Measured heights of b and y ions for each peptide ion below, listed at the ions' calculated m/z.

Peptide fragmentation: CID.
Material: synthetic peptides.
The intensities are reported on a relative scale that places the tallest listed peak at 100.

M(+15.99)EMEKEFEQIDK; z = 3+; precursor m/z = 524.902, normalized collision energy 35
147.113;1 y1
188.116;1 y3²⁺
252.145;1 y4²⁺
262.140;7 y2
277.085;9 b2
333.135;1 b5²⁺
375.224;7 y3
390.200;6 y6²⁺
397.657;5 b6²⁺
408.126;8 b3
454.722;2 y7²⁺
471.191;5 b7²⁺
518.769;9 y8²⁺
535.712;2 b8²⁺
537.168;5 b4
583.290;27 y9²⁺
599.741;8 b9²⁺
632.325;17 y5
648.811;100 y10²⁺
656.283;4 b10²⁺
665.263;4 b5
713.332;29 y11²⁺
713.797;29 b11²⁺
779.393;12 y6
794.306;6 b6
908.436;4 y7
941.374;2 b7
1036.531;1 y8
1070.417;1 b8
1165.573;1 y9
1198.475;1 b9

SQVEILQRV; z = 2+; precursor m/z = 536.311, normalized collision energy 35
216.098;24 b2
258.169;1 y4²⁺
274.187;14 y2
315.166;13 b3
402.246;19 y3
428.766;5 y7²⁺
444.209;9 b4
477.772;100 b8²⁺
492.795;1 y8²⁺
515.330;23 y4
557.293;12 b5
628.414;16 y5
670.377;13 b6
757.457;30 y6
798.436;8 b7
856.525;36 y7
954.537;2 b8
984.584;1 y8

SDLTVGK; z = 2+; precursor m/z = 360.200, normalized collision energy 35
147.113;3 y1
202.629;1 y4²⁺
203.066;60 b2
204.134;21 y2
259.171;3 y5²⁺
303.203;24 y3
316.150;18 b3
316.684;18 y6²⁺
404.250;60 y4
417.198;8 b4
517.334;100 y5
573.288;1 b6
632.361;7 y6

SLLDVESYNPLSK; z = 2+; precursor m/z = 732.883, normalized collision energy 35
234.145;4 y2
314.207;5 b3
347.229;1 y3
361.198;1 y6²⁺
429.234;13 b4
444.282;38 y4
469.235;1 y8²⁺
518.769;1 y9²⁺
528.303;31 b5
558.325;54 y5
576.283;1 y10²⁺
632.825;31 y11²⁺
657.345;27 b6
689.367;2 y12²⁺
721.388;33 y6
744.377;8 b7
808.420;68 y7
907.441;22 b8
937.463;100 y8
1021.484;22 b9
1036.531;23 y9
1118.536;1 b10
1151.558;31 y10
1231.620;11 b11
1264.642;11 y11
1318.652;7 b12